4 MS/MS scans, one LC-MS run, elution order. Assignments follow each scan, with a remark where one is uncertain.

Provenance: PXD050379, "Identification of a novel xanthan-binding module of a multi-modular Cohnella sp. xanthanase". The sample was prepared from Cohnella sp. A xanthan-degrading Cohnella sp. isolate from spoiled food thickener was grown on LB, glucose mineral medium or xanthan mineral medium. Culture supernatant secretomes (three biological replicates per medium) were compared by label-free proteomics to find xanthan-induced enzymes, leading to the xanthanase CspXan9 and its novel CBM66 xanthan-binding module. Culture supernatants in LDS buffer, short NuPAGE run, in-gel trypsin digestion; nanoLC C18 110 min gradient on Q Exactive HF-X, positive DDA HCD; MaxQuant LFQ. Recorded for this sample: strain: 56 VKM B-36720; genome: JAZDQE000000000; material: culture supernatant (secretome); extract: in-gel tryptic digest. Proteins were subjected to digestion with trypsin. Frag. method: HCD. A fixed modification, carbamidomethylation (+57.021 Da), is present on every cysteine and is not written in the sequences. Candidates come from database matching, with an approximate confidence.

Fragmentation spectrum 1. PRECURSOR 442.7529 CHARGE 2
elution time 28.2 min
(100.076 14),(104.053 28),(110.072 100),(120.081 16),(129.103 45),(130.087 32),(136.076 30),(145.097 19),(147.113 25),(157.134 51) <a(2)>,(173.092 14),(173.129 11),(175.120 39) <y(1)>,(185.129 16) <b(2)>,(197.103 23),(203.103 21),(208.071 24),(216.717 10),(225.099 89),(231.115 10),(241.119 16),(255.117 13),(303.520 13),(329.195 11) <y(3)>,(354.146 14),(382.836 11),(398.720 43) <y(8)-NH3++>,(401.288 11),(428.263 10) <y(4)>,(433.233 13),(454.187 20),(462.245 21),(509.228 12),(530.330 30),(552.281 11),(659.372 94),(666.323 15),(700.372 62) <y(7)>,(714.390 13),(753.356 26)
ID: AISNAVGPR
Probability correct: 60%
Lower-ranked matches: none found

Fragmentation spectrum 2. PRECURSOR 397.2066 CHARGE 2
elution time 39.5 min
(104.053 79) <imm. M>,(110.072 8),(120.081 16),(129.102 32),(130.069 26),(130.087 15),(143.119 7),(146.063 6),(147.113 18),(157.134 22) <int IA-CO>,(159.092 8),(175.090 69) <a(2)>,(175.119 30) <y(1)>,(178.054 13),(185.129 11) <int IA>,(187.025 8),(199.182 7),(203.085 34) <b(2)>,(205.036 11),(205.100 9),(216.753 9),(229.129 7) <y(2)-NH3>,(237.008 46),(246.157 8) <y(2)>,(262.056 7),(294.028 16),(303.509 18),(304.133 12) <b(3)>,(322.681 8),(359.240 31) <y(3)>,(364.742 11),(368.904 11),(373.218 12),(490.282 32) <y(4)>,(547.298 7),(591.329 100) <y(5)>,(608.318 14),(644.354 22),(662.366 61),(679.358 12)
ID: AMTMIAR
Probability correct: 85%
Lower-ranked matches: none found

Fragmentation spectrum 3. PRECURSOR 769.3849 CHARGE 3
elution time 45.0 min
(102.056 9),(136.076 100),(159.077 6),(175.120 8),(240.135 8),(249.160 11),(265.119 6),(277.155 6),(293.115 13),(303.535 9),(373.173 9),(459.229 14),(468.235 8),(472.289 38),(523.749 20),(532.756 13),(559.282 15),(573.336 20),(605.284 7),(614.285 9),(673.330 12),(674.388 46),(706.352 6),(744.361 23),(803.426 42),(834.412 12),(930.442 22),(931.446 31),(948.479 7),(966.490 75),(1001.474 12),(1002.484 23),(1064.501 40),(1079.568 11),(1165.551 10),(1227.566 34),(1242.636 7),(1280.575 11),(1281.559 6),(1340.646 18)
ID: unassigned

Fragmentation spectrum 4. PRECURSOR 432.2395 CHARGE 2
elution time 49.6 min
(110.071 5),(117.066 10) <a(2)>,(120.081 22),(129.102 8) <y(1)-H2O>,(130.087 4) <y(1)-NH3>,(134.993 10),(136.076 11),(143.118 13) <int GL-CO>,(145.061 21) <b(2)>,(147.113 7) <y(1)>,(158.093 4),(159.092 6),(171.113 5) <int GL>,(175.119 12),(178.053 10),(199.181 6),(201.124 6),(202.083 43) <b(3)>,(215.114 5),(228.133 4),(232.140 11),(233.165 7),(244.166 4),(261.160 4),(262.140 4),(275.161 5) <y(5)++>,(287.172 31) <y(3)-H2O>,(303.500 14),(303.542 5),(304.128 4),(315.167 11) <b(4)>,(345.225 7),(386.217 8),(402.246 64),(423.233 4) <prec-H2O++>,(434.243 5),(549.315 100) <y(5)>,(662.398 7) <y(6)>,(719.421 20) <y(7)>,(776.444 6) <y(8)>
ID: SGGLLMTGK
Probability correct: 65%
Lower-ranked matches: none found